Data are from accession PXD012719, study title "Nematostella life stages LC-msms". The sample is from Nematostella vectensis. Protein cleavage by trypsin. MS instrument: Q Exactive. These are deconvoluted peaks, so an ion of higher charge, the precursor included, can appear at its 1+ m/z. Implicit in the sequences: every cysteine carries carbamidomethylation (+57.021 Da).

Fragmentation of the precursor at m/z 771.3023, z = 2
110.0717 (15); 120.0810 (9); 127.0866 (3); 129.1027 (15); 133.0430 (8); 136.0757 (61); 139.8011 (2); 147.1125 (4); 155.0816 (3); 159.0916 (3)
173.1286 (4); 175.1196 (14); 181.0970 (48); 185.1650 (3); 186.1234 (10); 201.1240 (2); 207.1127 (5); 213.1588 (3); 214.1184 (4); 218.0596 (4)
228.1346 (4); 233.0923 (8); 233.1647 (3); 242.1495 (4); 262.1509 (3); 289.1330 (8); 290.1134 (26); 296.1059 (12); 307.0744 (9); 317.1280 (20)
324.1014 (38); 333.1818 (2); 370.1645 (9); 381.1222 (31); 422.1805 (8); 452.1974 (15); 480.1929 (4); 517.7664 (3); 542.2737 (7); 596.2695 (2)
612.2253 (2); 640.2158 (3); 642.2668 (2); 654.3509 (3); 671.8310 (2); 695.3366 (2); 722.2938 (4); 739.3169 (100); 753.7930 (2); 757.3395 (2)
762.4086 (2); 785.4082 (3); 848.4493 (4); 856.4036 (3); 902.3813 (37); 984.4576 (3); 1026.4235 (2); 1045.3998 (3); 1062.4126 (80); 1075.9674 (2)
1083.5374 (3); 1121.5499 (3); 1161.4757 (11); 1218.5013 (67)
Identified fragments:
PG-CO internal	127.0866
imm. C(cam)	133.0430
imm. Y	136.0757
PG internal	155.0816
y1+	175.1196
CG internal	218.0596
y2+	262.1509
a2+	296.1059
CGV internal	317.1280
b2+	324.1014
y6++	370.1645
b3+	381.1222
y3+	422.1805
a4+	452.1974
b4+	480.1929
a5+	612.2253
b5+	640.2158
y5+	642.2668
y6-NH3+	722.2938
y6+	739.3169
y7+	902.3813
y8+	1062.4126
y9+	1161.4757
y10+	1218.5013
Peptide candidates: {"YCGVCYPGYCSR": 0.99}
Modifications: only the fixed ones | Theoretical neutral mass: 1540.5897 Da | Precursor mass error: +0.2 ppm | Matched intensity: 69% | Backbone bonds with an ion: 9 of 11 | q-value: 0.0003 | From protein: MAM and LDL-receptor class A domain-containing protein (NEMVEDRAFT_v1g239043, A7RL31) | Protein positions: 4791-4802 | Taxon: Nematostella vectensis | Neutral mass: 1540.590 Da